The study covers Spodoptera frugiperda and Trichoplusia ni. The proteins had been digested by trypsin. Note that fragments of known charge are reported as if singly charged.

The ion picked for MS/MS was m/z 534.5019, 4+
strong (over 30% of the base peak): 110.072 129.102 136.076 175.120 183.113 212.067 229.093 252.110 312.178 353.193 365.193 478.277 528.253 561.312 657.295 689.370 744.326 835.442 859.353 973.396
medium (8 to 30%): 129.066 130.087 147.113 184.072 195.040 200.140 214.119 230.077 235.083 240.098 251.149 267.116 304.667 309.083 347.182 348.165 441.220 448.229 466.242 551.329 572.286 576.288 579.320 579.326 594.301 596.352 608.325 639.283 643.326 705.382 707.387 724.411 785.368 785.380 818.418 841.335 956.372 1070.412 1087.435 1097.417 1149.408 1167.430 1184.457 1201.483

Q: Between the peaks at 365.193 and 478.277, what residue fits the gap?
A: The interval measures 113.084 and matches leucine or isoleucine (L/I), residue mass 113.084.

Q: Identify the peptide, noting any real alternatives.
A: INHLTQQVNNNDSESEHR (firm, 99%)

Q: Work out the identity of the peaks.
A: 110.07: imm(H) | 175.12: y1 | 200.14: a2 | 214.12: internal VN | 229.09: internal NN | 230.08: internal ND | 251.15: internal HL | 252.11: internal NH | 312.18: y2 | 347.18: b3-H2O | 348.17: b3-NH3 | 365.19: b3 | 441.22: y3 | 466.24: internal NHLT | 478.28: b4 | 528.25: y4 | 551.33: a5 | 561.31: b5-H2O | 579.33: b5 | 639.28: y5-H2O | 657.30: y5 | 689.37: b6-H2O | 707.39: b6 | 744.33: y6 | 818.42: b7-NH3 | 835.44: b7 | 841.34: y7-H2O | 859.35: y7 | 956.37: y8-NH3 | 973.40: y8 | 1070.41: y9-NH3 | 1087.44: y9 | 1184.46: y10-NH3 | 1201.48: y10